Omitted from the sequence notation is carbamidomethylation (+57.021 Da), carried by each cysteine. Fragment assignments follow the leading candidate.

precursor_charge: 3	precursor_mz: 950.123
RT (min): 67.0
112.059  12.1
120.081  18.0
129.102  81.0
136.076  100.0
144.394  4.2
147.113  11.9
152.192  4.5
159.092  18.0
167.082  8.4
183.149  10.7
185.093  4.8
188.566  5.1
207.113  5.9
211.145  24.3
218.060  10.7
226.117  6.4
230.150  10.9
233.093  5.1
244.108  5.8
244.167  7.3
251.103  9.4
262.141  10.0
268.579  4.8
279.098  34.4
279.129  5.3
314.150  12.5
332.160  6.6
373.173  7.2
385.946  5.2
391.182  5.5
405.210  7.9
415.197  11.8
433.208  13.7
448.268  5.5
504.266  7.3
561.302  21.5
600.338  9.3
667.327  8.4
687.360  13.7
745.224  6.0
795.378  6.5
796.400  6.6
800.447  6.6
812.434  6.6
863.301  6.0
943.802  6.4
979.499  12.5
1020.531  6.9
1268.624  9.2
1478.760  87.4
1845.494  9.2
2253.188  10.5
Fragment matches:
  147.113 y1+
  262.141 y2+
  391.182 y3+
  504.266 y4+
  667.327 y5+
  795.378 y6+
  979.499 y8+
  1268.624 y11+
  1478.760 y13+
  279.098 b2+
  129.102 y1-H2O+
  373.173 y3-H2O+
  251.103 a2+
  167.082 PS-H2O internal
  183.149 PI-CO internal
  185.093 PS internal
  211.145 PI internal
  218.060 GC internal
  230.150 TK internal
  244.108 GW internal
  314.150 PSF-H2O internal
  332.160 PSF internal
  405.210 LQY internal
  433.208 PSFT internal
  561.302 PSFTK internal
  120.081 imm. F
  136.076 imm. Y
  159.092 imm. W
Interpretation: YDAGCGWPSFTKPITTSALQYLEDK
How sure: 90%
Modifications: only the fixed ones | Calculated monoisotopic mass: 2847.3425 Da | Matched intensity: 77% | Bonds covered: 10 of 24 | Residues whose order the peaks leave open: Y1-D2, A3-K12, P13-I14, T15-S17, A18-L19

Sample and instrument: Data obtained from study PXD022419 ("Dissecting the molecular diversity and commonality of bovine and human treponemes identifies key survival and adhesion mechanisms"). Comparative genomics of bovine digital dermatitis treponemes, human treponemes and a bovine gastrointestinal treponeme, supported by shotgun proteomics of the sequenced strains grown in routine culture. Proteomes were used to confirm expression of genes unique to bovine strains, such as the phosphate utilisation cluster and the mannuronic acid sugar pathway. Recorded for this sample: organism: Treponema pedis; material: cell pellet. The proteins were cleaved with trypsin. Data acquired on Q Exactive.